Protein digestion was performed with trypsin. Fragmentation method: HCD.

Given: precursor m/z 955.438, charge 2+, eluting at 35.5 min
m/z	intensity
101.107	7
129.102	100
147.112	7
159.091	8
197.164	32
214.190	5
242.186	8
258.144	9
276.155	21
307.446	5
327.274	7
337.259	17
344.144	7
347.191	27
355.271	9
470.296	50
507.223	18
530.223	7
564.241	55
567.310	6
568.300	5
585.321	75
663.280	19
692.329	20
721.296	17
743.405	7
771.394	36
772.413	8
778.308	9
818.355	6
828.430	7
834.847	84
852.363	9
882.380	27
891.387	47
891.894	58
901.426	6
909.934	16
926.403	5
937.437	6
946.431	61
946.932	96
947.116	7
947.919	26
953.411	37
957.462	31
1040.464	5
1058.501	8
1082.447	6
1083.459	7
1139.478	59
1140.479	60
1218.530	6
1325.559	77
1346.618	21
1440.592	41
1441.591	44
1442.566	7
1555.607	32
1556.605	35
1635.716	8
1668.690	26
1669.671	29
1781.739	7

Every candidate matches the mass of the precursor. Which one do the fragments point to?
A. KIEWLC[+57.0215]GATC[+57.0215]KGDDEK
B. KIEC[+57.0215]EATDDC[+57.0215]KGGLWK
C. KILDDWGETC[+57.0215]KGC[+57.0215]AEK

The peptide is KILDDWGETC[+57.0215]KGC[+57.0215]AEK (C).

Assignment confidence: almost certain
Marked peaks: y1 147.112; y2 276.155; y3 347.191; y4 507.223; y5 564.241; y6 692.329; y7 852.363; y8 953.411; y9 1082.447; y10 1139.478; y11 1325.559; y11^2 663.280; y12 1440.592; y13 1555.607; y13^2 778.308; y14 1668.690; y14^2 834.847; y15 1781.739; y15^2 891.387; b2 242.186; b3 355.271; b4 470.296; b5 585.321; b6 771.394; b7 828.430; b8 957.462; b9 1058.501; b10 1218.530; b11 1346.618; b15^2 882.380; y1-18 129.102; y2-18 258.144; b3-18 337.259; b5-18 567.310; b5-17 568.300; a1 101.107; a2 214.190; a3 327.274; a6 743.405; precursor-18^2 946.431; precursor-17^2 946.932; int(LDD) 344.144; int(LDDW) 530.223; W immonium 159.091; y15^2 M+1 891.894; y9 M+1 1083.459; y10 M+1 1140.479; y12 M+1 1441.591; y13 M+1 1556.605